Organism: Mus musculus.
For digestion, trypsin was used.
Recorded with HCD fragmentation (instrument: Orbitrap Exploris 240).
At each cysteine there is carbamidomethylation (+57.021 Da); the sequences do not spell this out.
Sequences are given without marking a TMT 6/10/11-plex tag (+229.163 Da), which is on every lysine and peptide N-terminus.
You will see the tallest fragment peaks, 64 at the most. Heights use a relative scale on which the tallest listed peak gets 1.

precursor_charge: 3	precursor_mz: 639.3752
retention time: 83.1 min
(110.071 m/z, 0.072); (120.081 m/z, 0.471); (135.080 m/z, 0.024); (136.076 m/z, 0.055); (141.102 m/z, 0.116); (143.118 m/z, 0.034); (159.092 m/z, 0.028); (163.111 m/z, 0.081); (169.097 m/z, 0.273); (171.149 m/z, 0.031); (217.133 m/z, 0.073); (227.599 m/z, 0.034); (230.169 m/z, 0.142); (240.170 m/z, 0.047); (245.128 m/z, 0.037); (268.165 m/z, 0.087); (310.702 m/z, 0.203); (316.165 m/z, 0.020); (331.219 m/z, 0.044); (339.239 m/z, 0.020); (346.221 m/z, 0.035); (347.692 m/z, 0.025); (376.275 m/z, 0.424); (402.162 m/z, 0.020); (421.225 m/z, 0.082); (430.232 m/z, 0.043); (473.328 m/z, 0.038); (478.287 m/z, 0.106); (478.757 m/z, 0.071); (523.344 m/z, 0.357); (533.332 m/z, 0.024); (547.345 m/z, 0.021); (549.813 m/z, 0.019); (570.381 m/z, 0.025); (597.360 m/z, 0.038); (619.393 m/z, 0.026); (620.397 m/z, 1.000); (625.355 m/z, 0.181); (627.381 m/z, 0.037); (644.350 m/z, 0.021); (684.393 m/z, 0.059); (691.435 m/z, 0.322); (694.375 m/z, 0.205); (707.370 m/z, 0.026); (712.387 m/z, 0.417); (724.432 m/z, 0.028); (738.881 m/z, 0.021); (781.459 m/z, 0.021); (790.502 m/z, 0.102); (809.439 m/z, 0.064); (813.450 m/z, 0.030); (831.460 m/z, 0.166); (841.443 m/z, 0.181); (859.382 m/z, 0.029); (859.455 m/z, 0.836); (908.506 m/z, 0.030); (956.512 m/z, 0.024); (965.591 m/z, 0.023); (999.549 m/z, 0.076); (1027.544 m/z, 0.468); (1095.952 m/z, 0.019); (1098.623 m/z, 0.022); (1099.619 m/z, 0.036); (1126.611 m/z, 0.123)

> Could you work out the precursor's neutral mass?
Result 1915.104 Da; calc: (m/z − 1.00728) × 3.

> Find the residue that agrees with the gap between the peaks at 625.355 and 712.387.
The spacing comes out at 87.032. That corresponds to serine (S), residue mass 87.032.

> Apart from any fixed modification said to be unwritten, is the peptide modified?
None to report.

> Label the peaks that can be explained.
ion	m/z
imm F	120.081
internal-PA-CO	141.102
internal-PA	169.097
internal-FP-CO	217.133
whole tag	230.169
internal-FP	245.128
internal-PAV	268.165
y3++	310.702
internal-FPA	316.165
b1	331.219
y4++	346.221
y1	376.275
b2	478.287
y2	523.344
a3	597.360
y3	620.397
b3	625.355
a4	684.393
y4	691.435
b4-H2O	694.375
b4	712.387
y5	790.502
a5	831.460
b5-H2O	841.443
b5	859.455
b6	956.512
a7	999.549
b7	1027.544
a8	1098.623
b8	1126.611

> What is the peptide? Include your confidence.
1. TFFSFPAVVAPFK - almost certain, 99%
Probable second peptide in the scan: AFVFDVLHEGCLITPPELLR, charge 4, m/z 639.60; its peaks: b3 547.345, y5 627.381, y6 724.432, b5 809.439, b6 908.506